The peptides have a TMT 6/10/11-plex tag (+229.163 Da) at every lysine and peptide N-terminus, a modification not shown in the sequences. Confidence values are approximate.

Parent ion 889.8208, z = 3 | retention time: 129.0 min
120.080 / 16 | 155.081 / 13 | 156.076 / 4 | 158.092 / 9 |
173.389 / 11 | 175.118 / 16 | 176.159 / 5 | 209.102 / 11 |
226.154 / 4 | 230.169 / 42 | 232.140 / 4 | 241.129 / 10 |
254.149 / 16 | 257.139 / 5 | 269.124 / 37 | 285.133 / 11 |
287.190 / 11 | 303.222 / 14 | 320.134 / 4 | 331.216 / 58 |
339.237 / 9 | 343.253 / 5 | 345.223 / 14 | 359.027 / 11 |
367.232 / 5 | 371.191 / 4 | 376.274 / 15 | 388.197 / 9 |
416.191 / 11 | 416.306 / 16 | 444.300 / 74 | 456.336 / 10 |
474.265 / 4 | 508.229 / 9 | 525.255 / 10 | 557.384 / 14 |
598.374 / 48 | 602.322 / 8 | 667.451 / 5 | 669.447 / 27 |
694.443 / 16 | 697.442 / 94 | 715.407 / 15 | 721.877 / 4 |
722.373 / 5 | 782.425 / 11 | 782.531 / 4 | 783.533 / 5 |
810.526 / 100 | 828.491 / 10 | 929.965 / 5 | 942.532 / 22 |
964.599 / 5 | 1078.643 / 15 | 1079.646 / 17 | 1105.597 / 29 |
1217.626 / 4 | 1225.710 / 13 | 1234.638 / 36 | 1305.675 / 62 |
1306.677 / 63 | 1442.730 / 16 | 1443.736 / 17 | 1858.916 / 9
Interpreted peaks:
mz,ion
175.12,y1
232.14,y2
345.22,y3
474.27,y4
602.32,y5
715.41,y6
828.49,y7
942.53,y8
1105.60,y9
1234.64,y10
1305.68,y11
1442.73,y12
721.88,y12^2
331.22,b1
444.30,b2
598.37,b4
697.44,b5
810.53,b6
964.60,b8
1078.64,b9
1225.71,b10
158.09,y1-17
303.22,a1
416.31,a2
669.45,a5
782.53,a6
155.08,int. PG
209.10,int. HA
254.15,int. PGV
257.14,int. FH-28
269.12,int. PGN
285.13,int. FH
367.23,int. LPGV
371.19,int. LQE
416.19,int. PGNF
120.08,immonium F
230.17,cleaved tag
722.37,y12^2 13C
1079.65,b9 13C
1306.68,y11 13C
1443.74,y12 13C
Call: TLPGVLPGNFHAEYNLLQELGR
Confidence: 99%
Precursor error: +0.8 ppm
Cleavages seen: 19 of 21
Protein's organism: Drosophila melanogaster
Order not fixed by the main ion series: P3-G4, P7-G8

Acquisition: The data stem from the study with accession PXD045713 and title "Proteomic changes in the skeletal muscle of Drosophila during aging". The biological source of the sample is Drosophila melanogaster. Experimental condition: run type: fraction series; strain: w1118; material: thorax (skeletal muscle), male; mixed conditions: age 1 week and 8 weeks; fraction: 4. The proteins underwent trypsin digestion. Instrument and fragmentation method: Orbitrap Fusion, HCD.